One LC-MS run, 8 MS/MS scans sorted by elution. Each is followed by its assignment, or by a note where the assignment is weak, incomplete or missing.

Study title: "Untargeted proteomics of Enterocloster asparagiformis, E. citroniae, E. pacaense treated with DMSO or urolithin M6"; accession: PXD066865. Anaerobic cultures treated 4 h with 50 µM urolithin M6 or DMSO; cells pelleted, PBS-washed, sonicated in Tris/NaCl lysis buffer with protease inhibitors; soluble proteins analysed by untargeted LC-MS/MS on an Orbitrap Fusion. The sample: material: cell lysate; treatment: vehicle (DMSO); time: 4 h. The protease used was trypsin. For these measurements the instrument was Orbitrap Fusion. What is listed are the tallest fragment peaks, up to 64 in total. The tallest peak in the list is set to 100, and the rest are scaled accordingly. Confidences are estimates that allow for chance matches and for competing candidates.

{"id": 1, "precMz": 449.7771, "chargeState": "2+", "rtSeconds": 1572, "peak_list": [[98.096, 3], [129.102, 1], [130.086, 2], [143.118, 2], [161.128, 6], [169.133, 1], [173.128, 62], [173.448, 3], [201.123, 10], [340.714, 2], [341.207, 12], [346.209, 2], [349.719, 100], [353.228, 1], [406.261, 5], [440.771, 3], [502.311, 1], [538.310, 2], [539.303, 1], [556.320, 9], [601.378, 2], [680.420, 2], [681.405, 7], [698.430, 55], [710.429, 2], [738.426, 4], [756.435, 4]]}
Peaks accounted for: no assignments
Peptide call: no confident match

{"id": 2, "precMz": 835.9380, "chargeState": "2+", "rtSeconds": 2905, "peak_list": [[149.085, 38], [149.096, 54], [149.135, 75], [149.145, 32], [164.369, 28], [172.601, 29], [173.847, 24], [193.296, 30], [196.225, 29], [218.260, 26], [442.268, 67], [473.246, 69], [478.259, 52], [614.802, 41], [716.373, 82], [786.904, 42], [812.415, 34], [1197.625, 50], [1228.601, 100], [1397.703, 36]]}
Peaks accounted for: no assignments
Peptide call: no peptide assigned

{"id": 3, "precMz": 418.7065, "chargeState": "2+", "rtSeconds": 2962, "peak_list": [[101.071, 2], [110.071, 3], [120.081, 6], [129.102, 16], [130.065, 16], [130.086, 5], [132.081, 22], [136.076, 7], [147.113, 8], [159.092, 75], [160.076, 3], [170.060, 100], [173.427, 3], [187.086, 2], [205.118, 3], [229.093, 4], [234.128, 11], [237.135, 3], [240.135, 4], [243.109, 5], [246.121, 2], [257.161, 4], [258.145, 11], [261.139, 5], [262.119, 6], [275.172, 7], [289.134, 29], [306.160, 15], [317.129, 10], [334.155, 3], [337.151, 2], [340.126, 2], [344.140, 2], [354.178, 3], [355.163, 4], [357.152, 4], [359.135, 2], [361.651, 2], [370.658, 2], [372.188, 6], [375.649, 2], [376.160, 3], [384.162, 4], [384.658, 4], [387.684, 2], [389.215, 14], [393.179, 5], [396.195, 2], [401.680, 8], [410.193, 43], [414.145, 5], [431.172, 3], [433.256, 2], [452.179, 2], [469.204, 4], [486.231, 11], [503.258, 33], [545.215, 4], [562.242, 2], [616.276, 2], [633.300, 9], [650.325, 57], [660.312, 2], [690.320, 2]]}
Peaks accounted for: no assignments
Peptide call: unassigned

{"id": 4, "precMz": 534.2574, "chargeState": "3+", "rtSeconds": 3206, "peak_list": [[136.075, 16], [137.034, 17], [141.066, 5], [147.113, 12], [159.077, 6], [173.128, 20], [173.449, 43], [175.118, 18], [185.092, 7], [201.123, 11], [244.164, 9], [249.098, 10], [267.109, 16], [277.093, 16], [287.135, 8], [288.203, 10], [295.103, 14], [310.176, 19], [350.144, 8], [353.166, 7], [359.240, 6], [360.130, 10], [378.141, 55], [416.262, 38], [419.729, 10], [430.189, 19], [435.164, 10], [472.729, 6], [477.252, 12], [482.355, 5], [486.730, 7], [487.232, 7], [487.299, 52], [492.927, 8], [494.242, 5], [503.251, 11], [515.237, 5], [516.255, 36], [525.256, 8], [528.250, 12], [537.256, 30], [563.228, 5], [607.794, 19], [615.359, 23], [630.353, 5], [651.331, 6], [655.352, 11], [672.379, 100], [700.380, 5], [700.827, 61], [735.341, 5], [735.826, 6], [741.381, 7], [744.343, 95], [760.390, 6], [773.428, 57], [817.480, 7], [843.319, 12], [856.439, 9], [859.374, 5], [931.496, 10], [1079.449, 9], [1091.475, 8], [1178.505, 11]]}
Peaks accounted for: 744.34 [y(13) 2+]; 700.83 [y(12) 2+]; 173.13 [a(2)]; 607.79 [y(10) 2+]; 310.18 [y(2)]; 136.08 [imm. Y]; 528.25 [parent-H2O 3+]; 147.11 [y(1)]; 201.12 [b(2)]; 735.83 [y(13)-NH3 2+]; 735.34 [y(13)-H2O 2+]
Peptide call: LSGENRDEGYAVYK 0.90

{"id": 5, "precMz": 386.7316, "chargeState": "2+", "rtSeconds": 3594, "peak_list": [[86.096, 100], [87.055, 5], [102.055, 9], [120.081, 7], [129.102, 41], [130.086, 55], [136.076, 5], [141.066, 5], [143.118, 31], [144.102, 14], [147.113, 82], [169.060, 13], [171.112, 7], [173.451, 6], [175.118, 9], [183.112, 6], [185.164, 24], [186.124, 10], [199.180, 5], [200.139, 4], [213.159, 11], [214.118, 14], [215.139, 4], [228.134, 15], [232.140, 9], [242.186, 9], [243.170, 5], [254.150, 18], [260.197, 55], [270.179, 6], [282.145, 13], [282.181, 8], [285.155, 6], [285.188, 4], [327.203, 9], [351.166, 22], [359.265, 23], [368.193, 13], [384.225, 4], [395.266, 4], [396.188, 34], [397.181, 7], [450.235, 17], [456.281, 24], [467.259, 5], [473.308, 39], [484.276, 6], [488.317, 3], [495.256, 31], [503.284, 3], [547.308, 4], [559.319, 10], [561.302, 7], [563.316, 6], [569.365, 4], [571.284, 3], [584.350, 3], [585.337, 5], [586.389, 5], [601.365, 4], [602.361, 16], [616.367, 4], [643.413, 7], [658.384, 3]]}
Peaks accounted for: 86.10 [imm. L/I]; 147.11 [y(1)]; 130.09 [y(1)-NH3]; 260.20 [y(2)]; 129.10 [y(1)-H2O]; 473.31 [y(4)]; 396.19 [b(4)-H2O]; 143.12 [GL-CO internal]; 495.26 [b(5)-H2O]; 185.16 [VI-CO internal]; 456.28 [y(4)-NH3]; 359.27 [y(3)]; 228.13 [LN internal]; 214.12 [NV internal]; 282.15 [b(3)-H2O]; 169.06 [b(2)-H2O]; 213.16 [VI internal]; 186.12 [NV-CO internal]; 327.20 [LNV internal]; 102.06 [a(1)]; 242.19 [y(2)-H2O]; 171.11 [GL internal]; 643.41 [y(6)]; 285.16 [GLN internal]; 586.39 [y(5)]; 87.06 [imm. N]; 243.17 [y(2)-NH3]; 384.23 [GLNV internal]; 569.37 [y(5)-NH3]; 200.14 [LN-CO internal]; 285.19 [y(5)-NH3 2+]
Peptide call: EGLNVIK 0.98

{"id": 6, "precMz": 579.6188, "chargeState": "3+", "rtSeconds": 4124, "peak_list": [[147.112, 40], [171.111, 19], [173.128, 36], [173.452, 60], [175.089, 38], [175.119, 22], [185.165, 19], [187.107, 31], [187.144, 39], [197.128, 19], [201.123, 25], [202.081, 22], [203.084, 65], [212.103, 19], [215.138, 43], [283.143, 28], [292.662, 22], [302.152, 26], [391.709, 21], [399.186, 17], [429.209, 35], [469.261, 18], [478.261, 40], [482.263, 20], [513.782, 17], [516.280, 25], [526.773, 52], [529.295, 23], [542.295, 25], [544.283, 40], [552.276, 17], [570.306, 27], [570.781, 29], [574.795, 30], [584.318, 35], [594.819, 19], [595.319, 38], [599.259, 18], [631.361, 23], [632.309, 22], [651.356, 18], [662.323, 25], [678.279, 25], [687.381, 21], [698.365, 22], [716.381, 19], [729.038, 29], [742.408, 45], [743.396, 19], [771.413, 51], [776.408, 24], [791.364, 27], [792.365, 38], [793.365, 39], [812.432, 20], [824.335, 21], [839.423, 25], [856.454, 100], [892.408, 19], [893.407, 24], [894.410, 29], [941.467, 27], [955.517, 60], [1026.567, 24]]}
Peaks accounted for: no assignments
Peptide call: not identified

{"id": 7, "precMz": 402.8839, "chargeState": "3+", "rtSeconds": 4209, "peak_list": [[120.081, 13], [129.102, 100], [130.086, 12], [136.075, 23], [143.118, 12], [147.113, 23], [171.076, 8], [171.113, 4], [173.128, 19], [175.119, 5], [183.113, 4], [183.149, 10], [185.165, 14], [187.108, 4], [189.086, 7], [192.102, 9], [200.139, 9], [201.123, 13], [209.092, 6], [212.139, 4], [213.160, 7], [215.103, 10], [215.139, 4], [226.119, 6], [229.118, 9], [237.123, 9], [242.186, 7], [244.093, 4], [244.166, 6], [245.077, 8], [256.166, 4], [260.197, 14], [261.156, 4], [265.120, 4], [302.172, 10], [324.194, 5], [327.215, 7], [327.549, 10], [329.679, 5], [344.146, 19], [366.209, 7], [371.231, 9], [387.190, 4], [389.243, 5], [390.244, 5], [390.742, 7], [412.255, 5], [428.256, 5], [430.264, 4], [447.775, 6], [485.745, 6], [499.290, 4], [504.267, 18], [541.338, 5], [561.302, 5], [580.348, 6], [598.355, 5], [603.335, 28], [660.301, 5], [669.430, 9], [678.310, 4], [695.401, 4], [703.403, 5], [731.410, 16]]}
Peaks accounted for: no assignments
Peptide call: unknown

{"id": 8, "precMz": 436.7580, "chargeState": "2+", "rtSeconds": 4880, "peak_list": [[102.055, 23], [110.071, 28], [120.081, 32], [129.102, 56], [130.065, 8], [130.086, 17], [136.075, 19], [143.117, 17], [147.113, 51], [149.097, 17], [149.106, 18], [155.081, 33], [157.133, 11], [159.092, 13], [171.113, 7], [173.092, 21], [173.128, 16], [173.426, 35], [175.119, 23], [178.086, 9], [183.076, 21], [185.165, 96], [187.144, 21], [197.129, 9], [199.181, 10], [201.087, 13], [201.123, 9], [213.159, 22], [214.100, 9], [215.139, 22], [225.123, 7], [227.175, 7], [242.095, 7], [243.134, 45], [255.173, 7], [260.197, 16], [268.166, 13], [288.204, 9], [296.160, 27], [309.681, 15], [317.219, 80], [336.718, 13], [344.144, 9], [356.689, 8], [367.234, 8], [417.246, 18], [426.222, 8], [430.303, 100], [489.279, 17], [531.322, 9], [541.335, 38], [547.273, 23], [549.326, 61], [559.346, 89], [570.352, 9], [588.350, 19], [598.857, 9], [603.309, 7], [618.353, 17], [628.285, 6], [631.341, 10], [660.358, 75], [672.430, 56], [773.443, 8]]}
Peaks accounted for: 430.30 [y(4)]; 559.35 [y(5)]; 317.22 [y(3)]; 129.10 [y(1)-H2O]; 672.43 [y(6)]; 147.11 [y(1)]; 541.34 [y(5)-H2O]; 296.16 [b(3)-H2O]; 102.06 [a(1)]; 183.08 [b(2)-H2O]; 173.09 [a(2)]; 130.09 [y(1)-NH3]; 260.20 [y(2)]; 336.72 [y(6) 2+]; 201.09 [b(2)]
Peptide call: EALELGLK 0.98